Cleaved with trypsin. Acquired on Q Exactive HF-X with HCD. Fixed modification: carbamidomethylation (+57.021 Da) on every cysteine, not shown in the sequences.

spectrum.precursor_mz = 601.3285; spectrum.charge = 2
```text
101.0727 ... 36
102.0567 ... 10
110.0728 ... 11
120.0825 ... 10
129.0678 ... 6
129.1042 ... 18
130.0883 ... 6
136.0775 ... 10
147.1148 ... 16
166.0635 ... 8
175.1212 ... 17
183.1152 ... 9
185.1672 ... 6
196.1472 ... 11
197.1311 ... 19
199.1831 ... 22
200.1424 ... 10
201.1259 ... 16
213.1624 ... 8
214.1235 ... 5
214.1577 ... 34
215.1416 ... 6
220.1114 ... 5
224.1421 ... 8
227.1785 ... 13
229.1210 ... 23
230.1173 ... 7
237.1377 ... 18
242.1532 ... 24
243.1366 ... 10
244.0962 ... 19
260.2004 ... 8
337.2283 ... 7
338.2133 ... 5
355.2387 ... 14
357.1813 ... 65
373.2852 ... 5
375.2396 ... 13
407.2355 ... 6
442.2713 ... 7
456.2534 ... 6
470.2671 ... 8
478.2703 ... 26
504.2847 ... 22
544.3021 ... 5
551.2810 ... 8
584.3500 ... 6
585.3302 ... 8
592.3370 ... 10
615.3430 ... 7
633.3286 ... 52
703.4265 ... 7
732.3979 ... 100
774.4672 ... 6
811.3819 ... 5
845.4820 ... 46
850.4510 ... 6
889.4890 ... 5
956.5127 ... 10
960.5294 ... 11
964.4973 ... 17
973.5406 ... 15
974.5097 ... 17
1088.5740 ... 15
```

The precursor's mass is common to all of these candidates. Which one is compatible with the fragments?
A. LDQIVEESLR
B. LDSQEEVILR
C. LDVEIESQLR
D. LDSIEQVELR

A

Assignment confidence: high
Peak labels:
175.1212  y1 +R
375.2396  y3 +SL
504.2847  y4 +E
633.3286  y5 +E
732.3979  y6 +V
845.4820  y7 +I
973.5406  y8 +Q
1088.5740  y9 +D
229.1210  b2 +LD
357.1813  b3 +Q
470.2671  b4 +I
956.5127  y8-NH3
478.2703  y8-H2O 2+
201.1259  a2
442.2713  a4
185.1672  int IV-CO
213.1624  int IV
214.1577  int QI-CO
242.1532  int QI
244.0962  int DQ
456.2534  int DQIV
101.0727  imm(Q)
102.0567  imm(E)